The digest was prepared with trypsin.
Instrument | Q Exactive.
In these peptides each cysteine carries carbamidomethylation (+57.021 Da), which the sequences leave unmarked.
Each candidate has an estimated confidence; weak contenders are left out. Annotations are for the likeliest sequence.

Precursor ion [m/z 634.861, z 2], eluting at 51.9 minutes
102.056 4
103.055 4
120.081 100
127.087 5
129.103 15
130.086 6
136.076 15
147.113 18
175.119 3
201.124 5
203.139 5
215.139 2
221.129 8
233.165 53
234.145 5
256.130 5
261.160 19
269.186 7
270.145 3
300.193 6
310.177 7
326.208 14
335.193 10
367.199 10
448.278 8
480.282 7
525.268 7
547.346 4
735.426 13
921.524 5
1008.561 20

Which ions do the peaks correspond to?
147.113 y1 +K
234.145 y2 +S
335.193 y3 +T
448.278 y4 +L
547.346 y5 +V
735.426 y7 +ST
921.524 y9 +SV
1008.561 y10 +S
261.160 b2 +FL
129.103 y1-H2O
130.086 y1-NH3
233.165 a2
201.124 int(LS)
215.139 int(LT)
120.081 imm. F

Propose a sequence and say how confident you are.
FLSSVSTVLTSK
Probability correct: 99%

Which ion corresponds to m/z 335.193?
mz=335.193; ion=y3; description=the last 3 residues (TSK), charge 1+